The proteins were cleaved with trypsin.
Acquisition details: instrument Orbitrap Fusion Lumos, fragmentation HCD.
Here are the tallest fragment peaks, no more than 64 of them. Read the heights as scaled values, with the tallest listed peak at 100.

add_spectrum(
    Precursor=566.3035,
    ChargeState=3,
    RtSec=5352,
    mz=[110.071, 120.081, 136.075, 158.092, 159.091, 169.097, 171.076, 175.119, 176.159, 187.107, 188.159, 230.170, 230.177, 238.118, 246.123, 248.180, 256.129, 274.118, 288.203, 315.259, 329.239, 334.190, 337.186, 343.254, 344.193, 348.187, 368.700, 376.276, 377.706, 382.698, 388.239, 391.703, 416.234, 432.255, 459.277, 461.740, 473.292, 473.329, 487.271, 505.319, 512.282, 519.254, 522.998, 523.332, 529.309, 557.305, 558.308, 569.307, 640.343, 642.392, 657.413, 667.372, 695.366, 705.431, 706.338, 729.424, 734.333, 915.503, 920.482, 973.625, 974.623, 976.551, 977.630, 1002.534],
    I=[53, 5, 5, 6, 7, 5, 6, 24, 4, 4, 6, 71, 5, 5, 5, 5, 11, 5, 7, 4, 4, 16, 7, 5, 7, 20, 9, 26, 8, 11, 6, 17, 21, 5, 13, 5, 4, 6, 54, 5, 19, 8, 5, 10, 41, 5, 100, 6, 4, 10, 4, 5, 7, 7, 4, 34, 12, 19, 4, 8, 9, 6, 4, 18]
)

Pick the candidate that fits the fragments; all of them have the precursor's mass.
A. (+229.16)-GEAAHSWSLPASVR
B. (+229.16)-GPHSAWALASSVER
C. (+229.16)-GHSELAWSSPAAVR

Best fit: A
Compare the matched b and y ions: 13 for A, 1 for B and 2 for C.

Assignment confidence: firm
Marked peaks: b4 at 558.308, whole tag at 230.170, b3 at 487.271, H immonium at 110.071, y5 at 529.309, y7 at 729.424, y1 at 175.119, b2 at 416.234, b5++ at 348.187, y8 at 915.503, y5-NH3 at 512.282, y9 at 1002.534, b6++ at 391.703, a3 at 459.277, b6-H2O++ at 382.698, internal-PAS at 256.129, y6 at 642.392, b8-H2O++ at 519.254, y3-NH3 at 344.193, b5 at 695.366, W immonium at 159.091, a2 at 388.239, y1-NH3 at 158.092, internal-PA at 169.097, a5 at 667.372, y4 at 432.255, internal-PAS-H2O at 238.118, internal-SW at 274.118, internal-SW-CO at 246.123, internal-SV at 187.107